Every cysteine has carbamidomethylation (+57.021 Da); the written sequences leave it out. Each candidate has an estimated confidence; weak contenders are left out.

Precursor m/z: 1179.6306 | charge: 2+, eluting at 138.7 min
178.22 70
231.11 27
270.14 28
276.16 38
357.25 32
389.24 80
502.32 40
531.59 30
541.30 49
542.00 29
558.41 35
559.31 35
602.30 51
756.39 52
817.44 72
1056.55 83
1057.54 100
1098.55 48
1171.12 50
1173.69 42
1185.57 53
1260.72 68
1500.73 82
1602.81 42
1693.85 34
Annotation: y2 +EK 276.16 | y3 +L 389.24 | y4 +I 502.32 | y11 1173.69 | y12 +S 1260.72 | b5 541.30 | b8 +GSA 756.39 | b11 +LND 1098.55 | b12 +S 1185.57 | b18 1693.85 | precursor-NH3^2+ 1171.12
Assignment: KPDTVGSALNDSPVGLAAYILEK (confidence 0.90)
Modified residues: none; Elemental formula: C105H172N26O35; Monoisotopic mass: 2357.2478 Da; Mass error: -0.5 ppm; Taxon: Homo sapiens; Neutral mass: 2357.247 Da; Cleavage: one end was not made by the enzyme

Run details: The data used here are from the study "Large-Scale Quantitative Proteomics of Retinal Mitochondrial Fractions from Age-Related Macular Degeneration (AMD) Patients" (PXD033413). The origin of the sample is Homo sapiens. Sample details: material: retinal pigment epithelium, organelle-enriched fraction; clinical group: no AMD (Minnesota Grading System stage 1). The sample was digested using trypsin. The measurements were made on Orbitrap Fusion Lumos.